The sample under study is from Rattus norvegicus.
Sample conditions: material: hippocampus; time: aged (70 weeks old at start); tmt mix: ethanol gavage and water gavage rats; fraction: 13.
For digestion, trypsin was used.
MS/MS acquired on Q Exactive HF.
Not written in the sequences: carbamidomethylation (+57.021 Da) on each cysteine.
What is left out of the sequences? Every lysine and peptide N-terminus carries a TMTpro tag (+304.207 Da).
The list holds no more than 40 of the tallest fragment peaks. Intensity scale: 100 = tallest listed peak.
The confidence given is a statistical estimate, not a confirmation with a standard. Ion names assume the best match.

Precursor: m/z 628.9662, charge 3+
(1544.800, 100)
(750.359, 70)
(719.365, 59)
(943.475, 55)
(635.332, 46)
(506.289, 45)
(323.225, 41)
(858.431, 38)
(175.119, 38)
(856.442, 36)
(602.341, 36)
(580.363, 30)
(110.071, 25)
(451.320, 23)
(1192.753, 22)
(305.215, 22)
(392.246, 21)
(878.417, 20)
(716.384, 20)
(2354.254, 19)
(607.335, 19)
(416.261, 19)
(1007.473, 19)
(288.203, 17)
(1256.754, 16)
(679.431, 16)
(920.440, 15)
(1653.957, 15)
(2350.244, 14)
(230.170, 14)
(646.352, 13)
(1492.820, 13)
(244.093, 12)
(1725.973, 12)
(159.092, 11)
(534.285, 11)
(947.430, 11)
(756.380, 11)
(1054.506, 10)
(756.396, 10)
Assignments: 175.12: y1 +R | 288.20: y2 +I | 416.26: y3 +Q | 602.34: y4 +W | 716.38: y5 +N | 920.44: y7 +M[Oxidation]G | 1007.47: y8 +S | 392.25: b1 +S | 506.29: b2 +N | 635.33: b3 +E | 750.36: b4 +D | 878.42: b5 +Q | 756.38: y6-NH3 | 856.44: y7-CH4SO | 943.48: y8-CH4SO | 947.43: b6-H2O | 607.34: a3 | 244.09: int NE | 159.09: imm W | 305.22: whole tag
Peptide matches: {"SNEDQSM[Oxidation]GNWQIR": "99%"}
Modifications: oxidation on M7 | Monoisotopic mass: 1883.8757 Da | Error: +0.6 ppm | Matched intensity: 52% | Bonds covered: 11 of 12 | Neutral mass: 1883.877 Da | Stretches of unproven order: M7-G8